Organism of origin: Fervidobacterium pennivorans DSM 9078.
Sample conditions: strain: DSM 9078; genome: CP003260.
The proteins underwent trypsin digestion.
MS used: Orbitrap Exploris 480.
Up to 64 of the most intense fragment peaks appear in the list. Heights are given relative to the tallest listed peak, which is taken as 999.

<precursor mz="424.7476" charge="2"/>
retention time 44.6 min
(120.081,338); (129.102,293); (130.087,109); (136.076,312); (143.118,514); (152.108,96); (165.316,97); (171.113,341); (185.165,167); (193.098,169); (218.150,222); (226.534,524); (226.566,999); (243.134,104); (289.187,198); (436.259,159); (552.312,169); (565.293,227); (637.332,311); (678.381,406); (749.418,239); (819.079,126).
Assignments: 218.150 -> y(2), 289.187 -> y(3), 436.259 -> y(4), 565.293 -> y(5), 678.381 -> y(6), 749.418 -> y(7), 171.113 -> b(2), 129.102 -> y(1)-H2O, 130.087 -> y(1)-NH3, 143.118 -> a(2), 243.134 -> internal LE, 120.081 -> immonium F
Best match: VALEFAAK [very strong, 99%]
Modifications: none; Elemental formula: C40H65N9O11; Precursor mass error: +0.3 ppm; Bond coverage: 6 of 7; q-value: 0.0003; Neutral mass: 847.481 Da